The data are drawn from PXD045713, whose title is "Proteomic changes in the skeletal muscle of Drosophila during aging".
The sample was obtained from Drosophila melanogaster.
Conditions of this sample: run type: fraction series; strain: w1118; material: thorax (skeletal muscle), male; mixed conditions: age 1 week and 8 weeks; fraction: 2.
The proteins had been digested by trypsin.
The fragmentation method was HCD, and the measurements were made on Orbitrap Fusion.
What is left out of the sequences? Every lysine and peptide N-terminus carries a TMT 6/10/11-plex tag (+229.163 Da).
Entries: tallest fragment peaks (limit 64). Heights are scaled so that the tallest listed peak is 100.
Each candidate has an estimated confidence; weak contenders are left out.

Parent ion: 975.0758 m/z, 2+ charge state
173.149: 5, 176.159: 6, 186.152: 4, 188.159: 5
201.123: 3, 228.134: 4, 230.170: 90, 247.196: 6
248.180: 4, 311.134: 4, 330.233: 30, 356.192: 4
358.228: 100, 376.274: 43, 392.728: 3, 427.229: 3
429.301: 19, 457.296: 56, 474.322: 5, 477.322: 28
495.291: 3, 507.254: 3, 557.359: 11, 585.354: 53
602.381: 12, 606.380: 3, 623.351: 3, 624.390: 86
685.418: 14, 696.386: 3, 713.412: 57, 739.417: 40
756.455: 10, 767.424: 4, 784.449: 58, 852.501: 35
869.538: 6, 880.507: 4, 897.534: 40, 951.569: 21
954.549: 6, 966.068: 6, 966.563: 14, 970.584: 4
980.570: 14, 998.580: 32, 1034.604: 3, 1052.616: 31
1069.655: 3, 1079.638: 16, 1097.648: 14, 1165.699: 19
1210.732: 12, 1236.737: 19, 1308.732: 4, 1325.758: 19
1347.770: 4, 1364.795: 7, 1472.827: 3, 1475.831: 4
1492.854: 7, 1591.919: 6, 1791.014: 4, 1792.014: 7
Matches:
* QVQQALTVIDFTK 99%
Modifications: only the fixed ones
Chemical formula: C83[13C]8H151N19[15N]2O25
Theoretical neutral mass: 1948.1399 Da
Mass error: -1.5 ppm
Cleavages seen: 12 of 12
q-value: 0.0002
Precursor neutral mass: 1948.137 Da
Ions assigned: TV internal (201.12) | VQ internal (228.13) | cleaved tag (230.17) | a1 (330.23) | VQQ internal (356.19) | b1 (358.23) | y1 (376.27) | VQQA internal (427.23) | a2 (429.30) | b2 (457.30) | y2 (477.32) | a3 (557.36) | b3 (585.35) | y3-H2O (606.38) | y3 (624.39) | a4 (685.42) | b4-NH3 (696.39) | b4 (713.41) | y4 (739.42) | a5 (756.46) | b5-NH3 (767.42) | b5 (784.45) | y5 (852.50) | a6 (869.54) | b6-NH3 (880.51) | b6 (897.53) | y6 (951.57) | p-H2O++ (966.07) | p-NH3++ (966.56) | a7 (970.58) | b7-H2O (980.57) | b7 (998.58) | y7-H2O (1034.60) | y7 (1052.62) | a8 (1069.66) | b8-H2O (1079.64) | b8 (1097.65) | y8 (1165.70) | b9 (1210.73) | y9 (1236.74) | b10-NH3 (1308.73) | b10 (1325.76) | y10-NH3 (1347.77) | y10 (1364.80) | b11 (1472.83) | y11-NH3 (1475.83) | y11 (1492.85) | y12 (1591.92)